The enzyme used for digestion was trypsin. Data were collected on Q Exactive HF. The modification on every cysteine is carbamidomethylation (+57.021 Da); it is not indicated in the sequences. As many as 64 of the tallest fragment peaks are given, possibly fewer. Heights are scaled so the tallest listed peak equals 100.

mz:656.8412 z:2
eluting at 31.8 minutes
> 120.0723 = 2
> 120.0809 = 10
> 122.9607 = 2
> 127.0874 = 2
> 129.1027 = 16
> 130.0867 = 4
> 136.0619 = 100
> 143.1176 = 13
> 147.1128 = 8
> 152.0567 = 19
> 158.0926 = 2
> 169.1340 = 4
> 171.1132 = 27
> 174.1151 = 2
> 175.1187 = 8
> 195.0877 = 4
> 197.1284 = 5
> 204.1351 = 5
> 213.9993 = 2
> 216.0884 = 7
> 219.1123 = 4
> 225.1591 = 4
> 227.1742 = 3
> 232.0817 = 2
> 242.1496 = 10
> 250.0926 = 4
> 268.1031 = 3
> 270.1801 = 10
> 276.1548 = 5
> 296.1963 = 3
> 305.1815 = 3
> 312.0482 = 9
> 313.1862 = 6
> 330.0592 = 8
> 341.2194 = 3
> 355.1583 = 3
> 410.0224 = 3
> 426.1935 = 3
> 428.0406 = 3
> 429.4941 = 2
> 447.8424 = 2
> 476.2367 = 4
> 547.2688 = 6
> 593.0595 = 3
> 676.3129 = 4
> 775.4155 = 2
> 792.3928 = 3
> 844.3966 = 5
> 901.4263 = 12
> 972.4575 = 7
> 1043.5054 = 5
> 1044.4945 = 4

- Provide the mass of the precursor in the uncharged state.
  1311.668 Da, where the mass equals 2 times (m/z − 1.00728).

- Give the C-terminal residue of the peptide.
  Lysine, symbol K.

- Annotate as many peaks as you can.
  y1	147.1128
y2	276.1548
y4	476.2367
y5	547.2688
y6	676.3129
y8	844.3966
y9	901.4263
y10	972.4575
y11	1043.5054
b2	171.1132
b3	270.1801
b4	341.2194
y1-18	129.1027
y1-17	130.0867
a2	143.1176
int AVA	242.1496
int AVAA	313.1862
int GPAE	355.1583

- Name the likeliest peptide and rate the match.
  VAVAAGPAEAAEEK (prob. 0.99)

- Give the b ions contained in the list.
  b2, b3 and b4.

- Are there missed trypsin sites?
  Zero.

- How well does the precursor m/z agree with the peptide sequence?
  With a calculated m/z of 656.8408, the error comes to +0.6 ppm.